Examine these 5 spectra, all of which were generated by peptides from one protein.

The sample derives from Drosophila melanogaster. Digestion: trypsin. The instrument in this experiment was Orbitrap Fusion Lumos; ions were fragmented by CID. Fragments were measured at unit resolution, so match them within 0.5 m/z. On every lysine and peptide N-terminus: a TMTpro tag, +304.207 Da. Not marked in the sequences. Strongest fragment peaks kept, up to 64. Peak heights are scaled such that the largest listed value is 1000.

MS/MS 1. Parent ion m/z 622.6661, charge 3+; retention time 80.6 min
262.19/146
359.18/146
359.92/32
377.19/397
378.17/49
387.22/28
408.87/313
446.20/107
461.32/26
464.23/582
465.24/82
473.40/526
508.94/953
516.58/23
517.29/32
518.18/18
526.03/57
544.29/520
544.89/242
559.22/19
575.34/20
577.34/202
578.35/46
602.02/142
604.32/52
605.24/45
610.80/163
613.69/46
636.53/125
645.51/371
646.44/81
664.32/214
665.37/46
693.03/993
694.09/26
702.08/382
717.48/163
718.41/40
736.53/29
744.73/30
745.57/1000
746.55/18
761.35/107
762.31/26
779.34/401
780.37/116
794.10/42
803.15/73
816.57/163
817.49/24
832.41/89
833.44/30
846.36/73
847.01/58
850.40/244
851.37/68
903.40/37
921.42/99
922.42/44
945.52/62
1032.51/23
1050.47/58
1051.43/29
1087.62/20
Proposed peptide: VLEAVEAADSISDSR
Match probability: 99%
Annotated peaks: 262.19: y2 +SR, 377.19: y3 +D, 464.23: y4 +S, 577.34: y5 +I, 664.32: y6 +S, 779.34: y7 +D, 850.40: y8 +A, 921.42: y9 +A, 461.32: y9 2+, 1050.47: y10 +E, 575.34: y11 2+ +V, 610.80: y12 2+ +A, 717.48: b4, 816.57: b5 +V, 408.87: b5 2+, 945.52: b6 +E, 473.40: b6 2+, 508.94: b7 2+ +A, 1087.62: b8 +A, 544.29: b8 2+, 645.51: b10 2+ +DS, 702.08: b11 2+ +I, 745.57: b12 2+ +S, 803.15: b13 2+ +D, 359.18: y3-H2O, 446.20: y4-H2O, 761.35: y7-H2O, 832.41: y8-H2O, 903.40: y9-H2O, 1032.51: y10-H2O, 636.53: b10-H2O 2+, 693.03: b11-H2O 2+, 736.53: b12-H2O 2+, 602.02: b9 2+ or y12-H2O 2+, 378.17: y3 13C, 465.24: y4 13C, 578.35: y5 13C, 665.37: y6 13C, 718.41: b4 13C, 780.37: y7 13C, 817.49: b5 13C, 833.44: y8-H2O 13C, 851.37: y8 13C, 922.42: y9 13C, 1051.43: y10 13C

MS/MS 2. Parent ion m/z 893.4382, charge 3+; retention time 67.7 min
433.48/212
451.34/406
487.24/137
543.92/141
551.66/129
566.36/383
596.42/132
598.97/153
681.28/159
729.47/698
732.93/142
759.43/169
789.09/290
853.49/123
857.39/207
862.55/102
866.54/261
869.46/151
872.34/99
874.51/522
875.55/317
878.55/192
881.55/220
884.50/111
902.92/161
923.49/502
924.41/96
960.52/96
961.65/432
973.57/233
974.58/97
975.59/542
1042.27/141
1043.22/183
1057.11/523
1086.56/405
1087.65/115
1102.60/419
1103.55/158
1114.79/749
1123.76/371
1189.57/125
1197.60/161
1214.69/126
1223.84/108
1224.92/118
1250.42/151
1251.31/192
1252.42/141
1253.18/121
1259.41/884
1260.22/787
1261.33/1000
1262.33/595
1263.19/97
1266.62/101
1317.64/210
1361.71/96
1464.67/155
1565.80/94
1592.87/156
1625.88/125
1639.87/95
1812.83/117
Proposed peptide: QYYDVESQFQYGHYDK
Match probability: 99%
Annotated peaks: 451.34: y1 +K, 566.36: y2 +D, 729.47: y3 +Y, 866.54: y4 +H, 923.49: y5 +G, 1086.56: y6 +Y, 543.92: y6 2+, 1214.69: y7 +Q, 1361.71: y8 +F, 681.28: y8 2+, 789.09: y10 2+ +SQ, 853.49: y11 2+ +E, 902.92: y12 2+ +V, 960.52: y13 2+ +D, 1042.27: y14 2+ +Y, 1123.76: y15 2+ +Y, 596.42: b2 +QY, 759.43: b3 +Y, 874.51: b4 +D, 973.57: b5 +V, 1102.60: b6 +E, 1189.57: b7 +S, 1317.64: b8 +Q, 1464.67: b9 +F, 732.93: b9 2+, 1592.87: b10 +Q, 878.55: b11 2+ +Y, 1812.83: b12 +G, 975.59: b13 2+ +H, 1057.11: b14 2+ +Y, 1114.79: b15 2+ +D, 1197.60: y7-NH3, 857.39: b4-NH3, 869.46: b11-H2O 2+, 875.55: b4 13C, 924.41: y5 13C, 974.58: b5 13C, 1087.65: y6 13C, 1103.55: b6 13C

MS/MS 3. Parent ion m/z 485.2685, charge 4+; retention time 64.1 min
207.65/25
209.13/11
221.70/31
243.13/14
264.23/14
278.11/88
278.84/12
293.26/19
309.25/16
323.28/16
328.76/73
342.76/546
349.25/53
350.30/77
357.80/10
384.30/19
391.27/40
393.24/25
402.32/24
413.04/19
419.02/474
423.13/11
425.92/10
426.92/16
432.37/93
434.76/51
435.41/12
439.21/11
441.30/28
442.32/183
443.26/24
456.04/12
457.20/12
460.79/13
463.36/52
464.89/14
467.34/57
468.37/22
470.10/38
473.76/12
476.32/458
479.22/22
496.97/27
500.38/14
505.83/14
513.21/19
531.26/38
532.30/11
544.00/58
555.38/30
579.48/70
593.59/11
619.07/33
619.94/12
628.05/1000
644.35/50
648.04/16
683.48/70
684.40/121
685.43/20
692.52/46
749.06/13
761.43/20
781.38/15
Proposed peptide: HLEPASAFHLELNR
Match probability: 99%
Annotated peaks: 402.32: y3 +LNR, 531.26: y4 +E, 644.35: y5 +L, 544.00: y9 2+, 628.05: y11 2+ +PA, 419.02: y11 3+, 692.52: y12 2+ +E, 442.32: b1 +H, 221.70: b1 2+, 555.38: b2 +L, 278.11: b2 2+, 684.40: b3 +E, 342.76: b3 2+, 432.37: b9 3+, 443.26: b1 13C, 532.30: y4 13C, 685.43: b3 13C

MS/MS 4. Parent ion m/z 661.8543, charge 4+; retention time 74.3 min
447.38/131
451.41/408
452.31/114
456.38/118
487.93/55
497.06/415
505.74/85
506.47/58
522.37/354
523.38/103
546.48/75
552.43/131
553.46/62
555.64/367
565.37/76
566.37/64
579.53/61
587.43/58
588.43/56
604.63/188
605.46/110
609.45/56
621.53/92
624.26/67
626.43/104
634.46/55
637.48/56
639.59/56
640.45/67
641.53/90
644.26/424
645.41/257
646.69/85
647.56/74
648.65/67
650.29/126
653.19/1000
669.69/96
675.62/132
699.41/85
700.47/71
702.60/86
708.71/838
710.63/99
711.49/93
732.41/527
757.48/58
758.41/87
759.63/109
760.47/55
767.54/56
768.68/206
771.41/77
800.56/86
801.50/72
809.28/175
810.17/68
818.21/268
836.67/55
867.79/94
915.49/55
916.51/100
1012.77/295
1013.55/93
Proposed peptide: DDM[Oxidation]QTVVNTIFSHSQVAK
Match probability: 99%
Annotated peaks: 451.41: y1 +K, 522.37: y2 +A, 621.53: y3 +V, 768.68: y11 2+, 818.21: y12 2+ +V, 867.79: y13 2+ +V, 1012.77: b15 2+, 452.31: y1 13C, 523.38: y2 13C

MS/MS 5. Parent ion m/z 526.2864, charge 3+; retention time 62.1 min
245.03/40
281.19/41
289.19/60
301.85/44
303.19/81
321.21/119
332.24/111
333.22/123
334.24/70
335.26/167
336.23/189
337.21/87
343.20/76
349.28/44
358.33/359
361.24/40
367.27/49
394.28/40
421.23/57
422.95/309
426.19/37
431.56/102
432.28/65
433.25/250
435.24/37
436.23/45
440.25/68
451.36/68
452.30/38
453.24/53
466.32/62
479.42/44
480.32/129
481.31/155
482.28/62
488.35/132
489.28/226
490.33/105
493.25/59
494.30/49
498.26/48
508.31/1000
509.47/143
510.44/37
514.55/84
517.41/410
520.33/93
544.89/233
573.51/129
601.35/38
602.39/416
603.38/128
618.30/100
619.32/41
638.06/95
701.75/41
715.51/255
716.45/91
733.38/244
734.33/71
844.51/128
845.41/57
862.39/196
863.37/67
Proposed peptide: AILIEDEGEQR
Match probability: 99%
Annotated peaks: 303.19: y2 +QR, 432.28: y3 +E, 489.28: y4 +G, 618.30: y5 +E, 733.38: y6 +D, 367.27: y6 2+, 862.39: y7 +E, 431.56: y7 2+, 488.35: y8 2+ +I, 602.39: b3 +AIL, 715.51: b4 +I, 844.51: b5 +E, 422.95: b5 2+, 480.32: b6 2+ +D, 573.51: b8 2+ +EG, 638.06: b9 2+ +E, 358.33: y6-H2O 2+ or b4 2+, 544.89: y9 2+ or b7 2+, 520.33: precursor-H2O 3+, 603.38: b3 13C, 619.32: y5 13C, 716.45: b4 13C, 734.33: y6 13C, 845.41: b5 13C, 863.37: y7 13C

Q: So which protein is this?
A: Acetyl-CoA carboxylase, isoform A (Acc, A1Z784).